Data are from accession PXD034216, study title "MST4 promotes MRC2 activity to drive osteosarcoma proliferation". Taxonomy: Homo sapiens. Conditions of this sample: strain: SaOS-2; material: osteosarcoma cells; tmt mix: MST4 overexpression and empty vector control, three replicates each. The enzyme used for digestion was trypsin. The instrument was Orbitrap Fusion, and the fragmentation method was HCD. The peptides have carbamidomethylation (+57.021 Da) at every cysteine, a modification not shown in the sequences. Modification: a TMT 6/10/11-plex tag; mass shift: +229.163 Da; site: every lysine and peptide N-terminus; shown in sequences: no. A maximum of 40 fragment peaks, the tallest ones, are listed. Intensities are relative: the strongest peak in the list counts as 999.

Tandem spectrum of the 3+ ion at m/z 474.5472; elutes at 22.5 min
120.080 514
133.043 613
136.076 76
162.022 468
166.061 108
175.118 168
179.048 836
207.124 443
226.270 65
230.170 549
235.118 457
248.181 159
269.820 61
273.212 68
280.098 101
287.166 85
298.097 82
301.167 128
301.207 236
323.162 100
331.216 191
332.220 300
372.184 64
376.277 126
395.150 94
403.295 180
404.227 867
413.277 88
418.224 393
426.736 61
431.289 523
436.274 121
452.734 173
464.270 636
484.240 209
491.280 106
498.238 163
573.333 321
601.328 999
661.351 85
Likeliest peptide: AYHPHCFTC (0.99)
PTMs: only the fixed ones
Elemental formula: C60[13C]4H89N16[15N]O16S2
Calculated monoisotopic mass: 1420.6219 Da
Precursor error: -1.5 ppm
Explained intensity: 62%
Cleavages seen: 7 of 8
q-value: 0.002
Termini: one end was not made by the enzyme
Peaks accounted for:
120.080 514 immonium F
133.043 613 immonium C(cam)
136.076 76 immonium Y
162.022 468 ?
166.061 108 ?
175.118 168 ?
179.048 836 y1
207.124 443 internal-HP-CO
226.270 65 ?
230.170 549 tag ion
235.118 457 internal-HP
248.181 159 ?
269.820 61 ?
273.212 68 a1
280.098 101 y2
287.166 85 ?
298.097 82 internal-HC
301.167 128 b3²⁺
301.207 236 b1
323.162 100 ?
331.216 191 ?
332.220 300 ?
372.184 64 ?
376.277 126 ?
395.150 94 internal-PHC
403.295 180 ?
404.227 867 ?
413.277 88 ?
418.224 393 b5²⁺
426.736 61 ?
431.289 523 ?
436.274 121 a2
452.734 173 ?
464.270 636 b2
484.240 209 ?
491.280 106 ?
498.238 163 b6²⁺
573.333 321 a3
601.328 999 b3
661.351 85 ?